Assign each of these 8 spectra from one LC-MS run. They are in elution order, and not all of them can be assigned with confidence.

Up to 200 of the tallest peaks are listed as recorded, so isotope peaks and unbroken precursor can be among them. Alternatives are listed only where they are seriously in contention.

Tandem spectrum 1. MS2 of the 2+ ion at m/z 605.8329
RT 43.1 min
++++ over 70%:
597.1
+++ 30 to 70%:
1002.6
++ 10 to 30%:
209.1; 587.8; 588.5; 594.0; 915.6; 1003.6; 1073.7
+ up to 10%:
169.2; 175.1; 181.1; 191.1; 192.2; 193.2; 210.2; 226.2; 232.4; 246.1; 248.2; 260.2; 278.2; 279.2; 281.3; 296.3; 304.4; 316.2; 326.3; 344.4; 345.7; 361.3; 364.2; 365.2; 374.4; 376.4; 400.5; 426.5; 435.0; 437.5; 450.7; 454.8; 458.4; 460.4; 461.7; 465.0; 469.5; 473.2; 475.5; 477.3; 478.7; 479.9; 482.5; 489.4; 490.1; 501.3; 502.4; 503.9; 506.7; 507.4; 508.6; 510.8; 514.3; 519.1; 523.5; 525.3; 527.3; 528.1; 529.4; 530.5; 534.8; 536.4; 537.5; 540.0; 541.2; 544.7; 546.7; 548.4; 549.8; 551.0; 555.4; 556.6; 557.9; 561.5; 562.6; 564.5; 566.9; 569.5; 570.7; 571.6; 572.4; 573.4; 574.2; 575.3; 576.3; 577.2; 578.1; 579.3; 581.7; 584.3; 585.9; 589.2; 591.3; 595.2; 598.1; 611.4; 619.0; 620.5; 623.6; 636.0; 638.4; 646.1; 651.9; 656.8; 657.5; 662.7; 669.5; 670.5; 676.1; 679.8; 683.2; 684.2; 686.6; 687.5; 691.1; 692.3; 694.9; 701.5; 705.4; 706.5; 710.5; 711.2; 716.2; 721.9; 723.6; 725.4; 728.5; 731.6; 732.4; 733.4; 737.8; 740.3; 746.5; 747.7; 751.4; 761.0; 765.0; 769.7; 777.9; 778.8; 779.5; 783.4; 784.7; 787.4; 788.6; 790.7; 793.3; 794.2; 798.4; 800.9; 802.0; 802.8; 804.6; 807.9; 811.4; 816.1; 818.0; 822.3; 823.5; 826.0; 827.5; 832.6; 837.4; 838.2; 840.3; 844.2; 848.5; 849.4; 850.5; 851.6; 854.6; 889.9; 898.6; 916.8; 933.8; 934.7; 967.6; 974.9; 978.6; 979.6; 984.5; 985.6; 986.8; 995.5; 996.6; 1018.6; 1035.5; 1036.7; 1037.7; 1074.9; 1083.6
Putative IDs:
1. HASQTLLVGER (99%)
Precursor mass error: +3.8 ppm | Matched intensity: 51% | Bonds covered: 9 of 10 | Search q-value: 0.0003 | Observed mass: 1209.651 Da
Annotated peaks:
209.1  b2
278.2  b3-H2O
296.3  b3
361.3  y3
460.4  y4
573.4  y5
574.2  y5 M+1
597.1  prec-H2O^2
686.6  y6
687.5  y6 M+1
787.4  y7
788.6  y7 M+1
850.5  b8
851.6  b8 M+1
898.6  y8-NH3
915.6  y8
1002.6  y9
1003.6  y9 M+1
1036.7  b10
1037.7  b10 M+1
1073.7  y10
1074.9  y10 M+1

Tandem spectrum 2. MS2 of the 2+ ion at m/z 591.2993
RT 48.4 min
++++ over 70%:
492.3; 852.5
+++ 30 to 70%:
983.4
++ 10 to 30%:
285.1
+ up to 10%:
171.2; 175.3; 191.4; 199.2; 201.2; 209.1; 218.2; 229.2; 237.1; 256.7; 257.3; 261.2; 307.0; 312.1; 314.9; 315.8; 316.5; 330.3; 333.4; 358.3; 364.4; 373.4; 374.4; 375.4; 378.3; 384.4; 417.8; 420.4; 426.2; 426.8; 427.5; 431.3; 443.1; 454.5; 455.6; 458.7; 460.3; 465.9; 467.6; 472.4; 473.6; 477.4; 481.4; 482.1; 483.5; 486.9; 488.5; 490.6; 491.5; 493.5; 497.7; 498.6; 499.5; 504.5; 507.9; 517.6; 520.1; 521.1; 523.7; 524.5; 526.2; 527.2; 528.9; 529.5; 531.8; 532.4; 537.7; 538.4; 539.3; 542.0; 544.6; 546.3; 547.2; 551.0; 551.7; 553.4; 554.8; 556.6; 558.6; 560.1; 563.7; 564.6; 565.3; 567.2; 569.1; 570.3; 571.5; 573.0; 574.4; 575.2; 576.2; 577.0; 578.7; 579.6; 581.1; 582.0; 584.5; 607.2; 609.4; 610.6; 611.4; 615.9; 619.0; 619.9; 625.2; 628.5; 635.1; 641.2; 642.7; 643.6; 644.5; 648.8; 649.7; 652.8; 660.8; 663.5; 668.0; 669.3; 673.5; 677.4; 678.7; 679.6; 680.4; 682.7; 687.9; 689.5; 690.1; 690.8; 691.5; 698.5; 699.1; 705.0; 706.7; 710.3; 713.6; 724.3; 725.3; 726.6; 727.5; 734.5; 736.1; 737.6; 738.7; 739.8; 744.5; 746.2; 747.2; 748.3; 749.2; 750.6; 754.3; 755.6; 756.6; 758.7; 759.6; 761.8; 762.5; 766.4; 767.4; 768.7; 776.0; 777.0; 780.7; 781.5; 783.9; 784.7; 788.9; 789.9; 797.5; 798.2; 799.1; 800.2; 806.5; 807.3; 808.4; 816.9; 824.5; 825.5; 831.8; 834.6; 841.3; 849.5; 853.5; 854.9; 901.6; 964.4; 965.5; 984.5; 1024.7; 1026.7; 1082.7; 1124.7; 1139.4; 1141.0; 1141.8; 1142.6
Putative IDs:
1. VVMPYTASDAK (99%)
Precursor mass error: +3.6 ppm | Matched intensity: 63% | Bonds covered: 4 of 10 | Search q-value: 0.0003 | Observed mass: 1180.584 Da
Annotated peaks:
171.2  a2
199.2  b2
218.2  y2
330.3  b3
426.8  y8^2
492.3  y9^2
755.6  y7
756.6  y7 M+1
852.5  y8
853.5  y8 M+1
964.4  b9
965.5  b9 M+1
983.4  y9
984.5  y9 M+1

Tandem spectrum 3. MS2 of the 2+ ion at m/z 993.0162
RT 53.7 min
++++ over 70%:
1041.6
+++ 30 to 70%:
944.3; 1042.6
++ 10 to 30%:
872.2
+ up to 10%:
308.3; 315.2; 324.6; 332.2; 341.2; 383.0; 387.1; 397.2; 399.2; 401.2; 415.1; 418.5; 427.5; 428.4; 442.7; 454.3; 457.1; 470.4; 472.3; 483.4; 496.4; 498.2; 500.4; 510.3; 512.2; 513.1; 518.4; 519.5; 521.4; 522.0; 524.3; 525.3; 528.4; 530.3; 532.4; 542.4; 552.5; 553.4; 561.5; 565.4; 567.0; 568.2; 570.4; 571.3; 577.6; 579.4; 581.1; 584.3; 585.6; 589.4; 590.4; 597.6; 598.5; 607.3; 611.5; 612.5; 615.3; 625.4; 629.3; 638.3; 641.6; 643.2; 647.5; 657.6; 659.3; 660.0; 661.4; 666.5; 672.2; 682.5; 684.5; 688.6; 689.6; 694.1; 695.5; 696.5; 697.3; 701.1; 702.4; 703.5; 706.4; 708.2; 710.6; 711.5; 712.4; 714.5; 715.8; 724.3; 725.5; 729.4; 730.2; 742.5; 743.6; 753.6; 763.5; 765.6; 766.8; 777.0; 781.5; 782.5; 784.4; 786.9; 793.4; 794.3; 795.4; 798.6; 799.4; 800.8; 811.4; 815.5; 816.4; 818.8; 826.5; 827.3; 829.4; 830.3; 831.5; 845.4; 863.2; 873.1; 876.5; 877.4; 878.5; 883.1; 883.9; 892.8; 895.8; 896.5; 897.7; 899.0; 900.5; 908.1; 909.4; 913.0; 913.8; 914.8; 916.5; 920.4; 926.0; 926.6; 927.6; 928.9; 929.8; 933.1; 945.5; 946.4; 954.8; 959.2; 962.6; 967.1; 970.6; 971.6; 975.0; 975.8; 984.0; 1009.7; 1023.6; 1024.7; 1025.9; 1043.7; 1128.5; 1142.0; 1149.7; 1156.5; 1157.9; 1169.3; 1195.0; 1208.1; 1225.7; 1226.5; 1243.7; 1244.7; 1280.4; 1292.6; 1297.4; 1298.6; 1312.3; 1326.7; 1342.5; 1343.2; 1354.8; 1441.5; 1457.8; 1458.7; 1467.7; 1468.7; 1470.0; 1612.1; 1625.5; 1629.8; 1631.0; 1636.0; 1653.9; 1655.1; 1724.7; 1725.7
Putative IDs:
1. IELGDDVSDPKQGISVANK (70%)
2. LELGDDVSDPKQGISVANK (30%)
Mass alone cannot separate the I and L versions.
Observed mass: 1984.018 Da
Annotated peaks, taking the likeliest candidate:
518.4  y5
519.5  y5 M+1
724.3  b7-H2O
725.5  b7-H2O M+1
729.4  y14^2
742.5  b7
743.6  b7 M+1
799.4  y8-NH3
811.4  b8-H2O
815.5  y16^2
872.2  y17^2
926.6  y9-H2O
927.6  y9-H2O M+1
944.3  b9 or y9
1024.7  y10-NH3
1041.6  y10
1042.6  y10 M+1
1243.7  y12
1244.7  y12 M+1
1457.8  y14
1458.7  y14 M+1
1467.7  b14
1468.7  b14 M+1

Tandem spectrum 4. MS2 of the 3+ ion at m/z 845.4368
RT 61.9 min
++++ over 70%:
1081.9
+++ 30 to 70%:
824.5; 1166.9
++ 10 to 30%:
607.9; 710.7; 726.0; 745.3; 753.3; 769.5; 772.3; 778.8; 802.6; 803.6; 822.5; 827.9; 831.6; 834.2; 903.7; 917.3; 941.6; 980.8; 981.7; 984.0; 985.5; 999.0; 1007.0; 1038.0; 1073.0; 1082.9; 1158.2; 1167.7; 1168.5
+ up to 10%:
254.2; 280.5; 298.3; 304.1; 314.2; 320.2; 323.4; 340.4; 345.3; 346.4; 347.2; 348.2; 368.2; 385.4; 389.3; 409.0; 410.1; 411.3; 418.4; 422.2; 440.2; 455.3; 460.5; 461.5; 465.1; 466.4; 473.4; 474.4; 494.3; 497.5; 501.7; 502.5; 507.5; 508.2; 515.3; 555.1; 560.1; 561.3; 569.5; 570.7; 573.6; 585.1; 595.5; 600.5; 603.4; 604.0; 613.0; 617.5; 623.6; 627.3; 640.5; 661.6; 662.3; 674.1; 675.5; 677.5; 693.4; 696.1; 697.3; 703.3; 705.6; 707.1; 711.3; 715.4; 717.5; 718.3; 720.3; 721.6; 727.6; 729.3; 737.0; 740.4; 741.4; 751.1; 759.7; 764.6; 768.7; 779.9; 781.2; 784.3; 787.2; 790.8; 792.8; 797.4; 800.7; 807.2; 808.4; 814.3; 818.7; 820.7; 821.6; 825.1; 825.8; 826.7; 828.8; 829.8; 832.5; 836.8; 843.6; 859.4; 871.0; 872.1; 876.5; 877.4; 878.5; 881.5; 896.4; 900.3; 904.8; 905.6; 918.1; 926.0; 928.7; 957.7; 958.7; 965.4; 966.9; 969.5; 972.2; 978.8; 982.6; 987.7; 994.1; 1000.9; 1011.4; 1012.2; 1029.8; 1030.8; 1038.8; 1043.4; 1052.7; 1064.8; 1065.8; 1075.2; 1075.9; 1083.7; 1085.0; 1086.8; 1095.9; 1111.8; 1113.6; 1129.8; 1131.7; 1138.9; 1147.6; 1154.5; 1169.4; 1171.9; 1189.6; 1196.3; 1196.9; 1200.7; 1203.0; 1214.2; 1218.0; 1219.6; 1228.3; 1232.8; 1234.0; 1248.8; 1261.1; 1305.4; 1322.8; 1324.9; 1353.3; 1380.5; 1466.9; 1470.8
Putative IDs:
1. AMGLSDQDIVALSGGHTIGAAHKER (99%)
Precursor mass error: +7.0 ppm | Matched intensity: 24% | Bonds covered: 8 of 24 | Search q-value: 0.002 | Observed mass: 2533.289 Da
Annotated peaks:
304.1  y2
607.9  b12^2
711.3  y6
753.3  y15^2 or y22-H2O^3
802.6  y16^2
903.7  b19-H2O^2
980.8  y19^2
1038.0  y20^2
1081.9  y21^2
1166.9  y23^2

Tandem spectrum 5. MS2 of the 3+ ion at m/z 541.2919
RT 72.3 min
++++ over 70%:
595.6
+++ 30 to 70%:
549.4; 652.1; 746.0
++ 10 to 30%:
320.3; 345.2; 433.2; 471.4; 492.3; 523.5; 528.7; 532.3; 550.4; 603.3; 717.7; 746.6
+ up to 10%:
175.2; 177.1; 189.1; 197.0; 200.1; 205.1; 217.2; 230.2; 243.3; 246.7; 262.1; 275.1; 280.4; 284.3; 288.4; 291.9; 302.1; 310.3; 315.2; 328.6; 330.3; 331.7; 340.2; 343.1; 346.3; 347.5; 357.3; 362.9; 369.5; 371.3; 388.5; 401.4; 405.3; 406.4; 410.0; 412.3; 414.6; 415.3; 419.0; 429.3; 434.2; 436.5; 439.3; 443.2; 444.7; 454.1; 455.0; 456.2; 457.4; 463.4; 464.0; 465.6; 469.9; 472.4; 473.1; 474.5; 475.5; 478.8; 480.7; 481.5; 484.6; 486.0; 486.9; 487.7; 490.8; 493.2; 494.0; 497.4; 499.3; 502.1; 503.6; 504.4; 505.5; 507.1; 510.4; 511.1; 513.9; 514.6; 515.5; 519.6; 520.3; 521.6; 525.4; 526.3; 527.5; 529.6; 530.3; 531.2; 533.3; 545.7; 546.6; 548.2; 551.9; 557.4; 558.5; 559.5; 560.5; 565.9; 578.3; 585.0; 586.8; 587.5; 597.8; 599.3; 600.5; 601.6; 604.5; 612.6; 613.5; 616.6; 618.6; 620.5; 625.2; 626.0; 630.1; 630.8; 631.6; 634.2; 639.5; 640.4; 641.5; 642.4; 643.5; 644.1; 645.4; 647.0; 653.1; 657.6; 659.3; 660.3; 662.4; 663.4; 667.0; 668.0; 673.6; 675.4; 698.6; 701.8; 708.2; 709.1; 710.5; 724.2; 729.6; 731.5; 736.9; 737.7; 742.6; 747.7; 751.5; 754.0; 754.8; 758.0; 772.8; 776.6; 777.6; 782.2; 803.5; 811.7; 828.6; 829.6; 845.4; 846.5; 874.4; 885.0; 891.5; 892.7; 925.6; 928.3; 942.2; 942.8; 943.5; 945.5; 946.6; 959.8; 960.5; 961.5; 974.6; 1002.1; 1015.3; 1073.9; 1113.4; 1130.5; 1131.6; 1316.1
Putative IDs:
1. MGMLVAKDNLGFGLR (99%)
Precursor mass error: +3.6 ppm | Matched intensity: 61% | Bonds covered: 12 of 14 | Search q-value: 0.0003 | Taxon: Rhizobium leguminosarum | Observed mass: 1620.854 Da
Annotated peaks:
189.1  b2
320.3  b3
345.2  y3
405.3  a4
433.2  b4
434.2  b4 M+1
480.7  b9^2
492.3  y4
493.2  y4 M+1
510.4  y9^2
528.7  b10-H2O^2 or b10-NH3^2
532.3  b5
533.3  b5 M+1
549.4  y5
550.4  y5 M+1
565.9  b11^2
595.6  y11^2
603.3  b6
639.5  b12^2
652.1  y12^2
662.4  y6
663.4  y6 M+1
717.7  y13^2
746.0  y14^2
776.6  y7
777.6  y7 M+1
846.5  b8
874.4  y8-NH3
891.5  y8
892.7  y8 M+1
960.5  b9
961.5  b9 M+1

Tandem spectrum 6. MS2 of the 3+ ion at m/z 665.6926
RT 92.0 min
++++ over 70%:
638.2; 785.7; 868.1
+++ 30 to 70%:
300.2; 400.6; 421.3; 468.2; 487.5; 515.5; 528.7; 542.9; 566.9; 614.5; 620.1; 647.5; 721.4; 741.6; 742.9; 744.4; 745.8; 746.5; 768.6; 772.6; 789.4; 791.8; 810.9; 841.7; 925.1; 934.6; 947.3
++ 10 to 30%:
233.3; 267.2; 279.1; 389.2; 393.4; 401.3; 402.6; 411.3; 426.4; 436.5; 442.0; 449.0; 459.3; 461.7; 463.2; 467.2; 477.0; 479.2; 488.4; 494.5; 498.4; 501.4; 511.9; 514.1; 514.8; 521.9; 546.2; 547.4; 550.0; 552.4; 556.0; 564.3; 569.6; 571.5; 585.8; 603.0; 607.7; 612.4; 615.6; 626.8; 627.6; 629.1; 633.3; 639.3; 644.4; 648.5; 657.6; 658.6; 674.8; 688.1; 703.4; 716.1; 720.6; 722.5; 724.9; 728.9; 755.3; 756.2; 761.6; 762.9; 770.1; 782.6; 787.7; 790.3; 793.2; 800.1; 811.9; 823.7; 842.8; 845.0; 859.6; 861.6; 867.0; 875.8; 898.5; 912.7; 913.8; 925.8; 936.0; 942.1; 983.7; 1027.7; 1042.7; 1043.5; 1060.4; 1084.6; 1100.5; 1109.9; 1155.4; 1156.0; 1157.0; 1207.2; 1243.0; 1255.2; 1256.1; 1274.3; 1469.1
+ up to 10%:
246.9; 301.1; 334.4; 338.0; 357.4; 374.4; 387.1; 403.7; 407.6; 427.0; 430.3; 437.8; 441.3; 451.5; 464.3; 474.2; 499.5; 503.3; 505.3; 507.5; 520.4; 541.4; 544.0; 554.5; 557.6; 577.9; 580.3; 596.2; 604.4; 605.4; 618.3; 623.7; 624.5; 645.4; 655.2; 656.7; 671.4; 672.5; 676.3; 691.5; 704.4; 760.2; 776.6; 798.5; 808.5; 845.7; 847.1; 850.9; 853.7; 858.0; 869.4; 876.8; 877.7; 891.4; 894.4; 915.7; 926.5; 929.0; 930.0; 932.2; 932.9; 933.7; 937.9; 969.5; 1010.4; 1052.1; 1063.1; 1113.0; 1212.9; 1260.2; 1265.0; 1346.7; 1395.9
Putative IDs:
1. LFTMEVPEIYDGIIQVK (90%)
Precursor mass error: +6.3 ppm | Matched intensity: 16% | Bonds covered: 10 of 16 | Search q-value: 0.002 | Taxon: Rhizobium leguminosarum | Observed mass: 1994.056 Da
Annotated peaks:
233.3  a2
334.4  a3
374.4  y3
468.2  y8^2
487.5  y4
488.4  y4 M+1
612.4  b10^2
638.2  y11^2
657.6  y6
703.4  b6-H2O
704.4  b6-H2O M+1
721.4  b6
722.5  b6 M+1
772.6  y7
868.1  y15^2
875.8  b15^2
925.1  b16^2
1395.9  b12

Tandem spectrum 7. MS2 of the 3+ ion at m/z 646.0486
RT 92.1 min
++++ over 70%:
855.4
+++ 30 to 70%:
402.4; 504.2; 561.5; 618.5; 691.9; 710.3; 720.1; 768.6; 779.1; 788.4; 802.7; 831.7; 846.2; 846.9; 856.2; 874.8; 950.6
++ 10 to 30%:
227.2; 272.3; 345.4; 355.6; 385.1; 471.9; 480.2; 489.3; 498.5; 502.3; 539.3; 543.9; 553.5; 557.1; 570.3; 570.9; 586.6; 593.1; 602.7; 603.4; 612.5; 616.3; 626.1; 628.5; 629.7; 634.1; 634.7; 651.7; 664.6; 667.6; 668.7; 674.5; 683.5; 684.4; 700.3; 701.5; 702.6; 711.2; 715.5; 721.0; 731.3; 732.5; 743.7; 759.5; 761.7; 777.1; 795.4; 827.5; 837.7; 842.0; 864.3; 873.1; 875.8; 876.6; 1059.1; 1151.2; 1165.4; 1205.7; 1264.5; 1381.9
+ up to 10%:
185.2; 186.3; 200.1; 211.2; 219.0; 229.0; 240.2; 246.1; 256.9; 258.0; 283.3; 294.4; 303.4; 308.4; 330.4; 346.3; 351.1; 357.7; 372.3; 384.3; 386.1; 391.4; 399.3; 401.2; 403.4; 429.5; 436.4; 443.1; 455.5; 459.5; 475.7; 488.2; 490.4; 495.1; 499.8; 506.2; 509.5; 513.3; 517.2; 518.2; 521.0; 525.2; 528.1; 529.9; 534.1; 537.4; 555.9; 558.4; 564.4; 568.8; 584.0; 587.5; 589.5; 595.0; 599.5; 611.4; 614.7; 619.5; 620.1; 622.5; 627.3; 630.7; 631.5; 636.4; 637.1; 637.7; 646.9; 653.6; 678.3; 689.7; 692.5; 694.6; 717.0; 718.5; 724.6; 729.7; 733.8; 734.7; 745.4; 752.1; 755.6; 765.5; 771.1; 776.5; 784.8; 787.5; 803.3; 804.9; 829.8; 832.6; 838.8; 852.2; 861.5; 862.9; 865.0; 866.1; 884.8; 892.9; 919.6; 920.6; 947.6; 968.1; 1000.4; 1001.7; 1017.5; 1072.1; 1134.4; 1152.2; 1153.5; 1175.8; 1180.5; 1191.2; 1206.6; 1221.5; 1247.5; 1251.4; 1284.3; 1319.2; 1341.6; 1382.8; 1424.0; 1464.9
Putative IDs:
1. LISAIPVAVAQAAIESGVAR (99%)
Precursor mass error: +4.5 ppm | Matched intensity: 19% | Bonds covered: 11 of 19 | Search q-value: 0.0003 | Observed mass: 1935.124 Da
Annotated peaks:
227.2  b2
345.4  y3
402.4  y4
403.4  y4 M+1
489.3  y5
490.4  y5 M+1
498.5  b5
586.6  y12^2
618.5  y6
619.5  y6 M+1
694.6  b7
720.1  y15^2
724.6  b15^2
765.5  b8
802.7  y8
846.2  b18^2
855.4  y18^2
1001.7  y10

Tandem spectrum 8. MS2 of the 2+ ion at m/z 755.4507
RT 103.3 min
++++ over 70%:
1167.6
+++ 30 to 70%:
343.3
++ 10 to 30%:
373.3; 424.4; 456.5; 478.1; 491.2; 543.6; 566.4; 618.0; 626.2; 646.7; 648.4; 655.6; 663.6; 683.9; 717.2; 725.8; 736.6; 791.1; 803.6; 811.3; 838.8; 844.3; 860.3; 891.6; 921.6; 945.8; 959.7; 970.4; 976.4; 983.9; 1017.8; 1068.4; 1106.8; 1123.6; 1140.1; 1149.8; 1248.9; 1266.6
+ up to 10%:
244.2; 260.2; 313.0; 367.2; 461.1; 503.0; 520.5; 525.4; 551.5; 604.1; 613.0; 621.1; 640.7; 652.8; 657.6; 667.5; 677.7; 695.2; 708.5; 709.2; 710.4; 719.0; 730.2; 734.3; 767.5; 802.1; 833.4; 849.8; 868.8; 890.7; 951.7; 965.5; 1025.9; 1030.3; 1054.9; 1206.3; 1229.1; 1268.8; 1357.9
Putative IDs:
1. GLAEAVDTLIAIVPK (98%)
Precursor mass error: +3.6 ppm | Matched intensity: 28% | Bonds covered: 6 of 14 | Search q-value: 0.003 | Observed mass: 1508.887 Da
Annotated peaks:
244.2  y2
343.3  y3
424.4  b5-H2O
456.5  y4
640.7  y6
736.6  y7-NH3
951.7  y9-H2O
965.5  b10-H2O
1068.4  y10
1149.8  b12-H2O
1167.6  b12
1248.9  b13-H2O
1266.6  b13
1268.8  y12

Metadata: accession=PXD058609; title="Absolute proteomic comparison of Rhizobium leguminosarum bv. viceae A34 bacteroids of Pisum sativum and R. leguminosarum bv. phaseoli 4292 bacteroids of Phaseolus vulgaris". Sample conditions: material: root nodule bacteroids. Protein cleavage by trypsin. The instrument was LTQ Orbitrap, and the fragmentation method was CID. Fragment tolerance: 0.5 m/z.